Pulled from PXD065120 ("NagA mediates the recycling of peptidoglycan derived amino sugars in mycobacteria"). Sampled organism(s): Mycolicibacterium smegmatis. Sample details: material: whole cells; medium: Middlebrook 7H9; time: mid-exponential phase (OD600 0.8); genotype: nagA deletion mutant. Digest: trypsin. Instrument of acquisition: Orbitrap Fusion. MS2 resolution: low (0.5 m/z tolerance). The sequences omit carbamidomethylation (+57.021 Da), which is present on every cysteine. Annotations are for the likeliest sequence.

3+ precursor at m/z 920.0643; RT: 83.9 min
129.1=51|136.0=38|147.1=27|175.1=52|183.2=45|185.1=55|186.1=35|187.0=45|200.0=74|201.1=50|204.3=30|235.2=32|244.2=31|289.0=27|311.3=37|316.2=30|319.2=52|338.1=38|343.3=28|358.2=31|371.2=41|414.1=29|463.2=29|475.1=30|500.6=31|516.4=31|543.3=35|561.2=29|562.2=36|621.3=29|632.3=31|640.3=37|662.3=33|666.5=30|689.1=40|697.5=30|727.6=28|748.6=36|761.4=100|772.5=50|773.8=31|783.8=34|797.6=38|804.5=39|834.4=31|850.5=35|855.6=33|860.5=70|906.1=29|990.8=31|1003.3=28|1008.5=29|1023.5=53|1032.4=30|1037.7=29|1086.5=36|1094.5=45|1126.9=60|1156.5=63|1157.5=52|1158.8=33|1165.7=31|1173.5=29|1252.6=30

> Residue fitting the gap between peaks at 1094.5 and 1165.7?
For a gap of 71.2, the match is alanine (A), with residue mass 71.0.

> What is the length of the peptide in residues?
Residue count: 26.

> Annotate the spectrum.
y1 (147.1) | y2 (204.3) | y3 (319.2) | y5 (561.2) | y7 (761.4) | y8 (860.5) | y9 (1023.5) | y10 (1094.5) | y11 (1165.7) | b7 (850.5) | b9 (1008.5) | b12 2+ (662.3) | b15 2+ (797.6) | y1-H2O (129.1) | b6-H2O 2+ (343.3) | a3 (338.1) | b5 or y6 (632.3) | immonium Y (136.0)

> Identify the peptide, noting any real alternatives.
DYSEHAM[+15.9949]SAGEEAQAAAYVEAEIDGK
Assignment confidence: 0.99

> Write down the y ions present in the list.
y1, y2, y3, y5, y7, y8, y9, y10 and y11.

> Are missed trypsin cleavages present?
Count: 0.

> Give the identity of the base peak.
Ion y7 is the peak at m/z 761.4: the last 7 residues (EAEIDGK), charge 1+.

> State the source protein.
2-isopropylmalate synthase (leuA, I7GGA0), residues 548 to 573.